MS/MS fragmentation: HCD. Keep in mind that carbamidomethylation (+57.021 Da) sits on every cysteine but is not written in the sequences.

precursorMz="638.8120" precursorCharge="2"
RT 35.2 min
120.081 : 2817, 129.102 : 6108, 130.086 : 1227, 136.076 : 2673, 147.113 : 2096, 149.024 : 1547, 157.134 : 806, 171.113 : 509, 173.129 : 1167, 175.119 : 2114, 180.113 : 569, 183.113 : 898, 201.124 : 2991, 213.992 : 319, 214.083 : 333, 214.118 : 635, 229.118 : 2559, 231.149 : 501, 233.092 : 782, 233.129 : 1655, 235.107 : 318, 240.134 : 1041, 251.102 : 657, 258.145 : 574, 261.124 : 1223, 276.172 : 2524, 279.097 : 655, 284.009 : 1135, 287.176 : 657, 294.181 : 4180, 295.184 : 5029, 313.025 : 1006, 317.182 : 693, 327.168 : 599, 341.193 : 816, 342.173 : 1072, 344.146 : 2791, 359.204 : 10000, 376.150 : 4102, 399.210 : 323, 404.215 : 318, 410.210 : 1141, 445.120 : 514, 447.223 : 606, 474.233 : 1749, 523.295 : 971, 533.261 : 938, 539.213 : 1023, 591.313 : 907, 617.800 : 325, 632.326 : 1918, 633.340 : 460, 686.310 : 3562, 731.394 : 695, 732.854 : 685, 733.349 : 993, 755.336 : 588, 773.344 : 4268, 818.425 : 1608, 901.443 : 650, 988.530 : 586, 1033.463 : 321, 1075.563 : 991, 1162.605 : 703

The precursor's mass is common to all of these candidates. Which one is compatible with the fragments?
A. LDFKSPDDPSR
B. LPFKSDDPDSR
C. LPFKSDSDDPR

Answer: A
b and y ions matched to peaks: 8 for A, 3 for B and 2 for C.

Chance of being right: 99%
Fragment assignments: 120.081 is F immonium; 175.119 is y1; 201.124 is a2; 229.118 is b2; 341.193 is y3-18; 342.173 is y3-17; 359.204 is y3; 474.233 is y4; 591.313 is b5; 686.310 is y6; 755.336 is y7-18; 773.344 is y7; 901.443 is y8
Another precursor seems to contribute: ISSGLSVVEQEK [z=2] - 147.113 is y1; 404.215 is y3; 533.261 is y4; 632.326 is y5; 731.394 is y6; 818.425 is y7; 988.530 is y9; 1075.563 is y10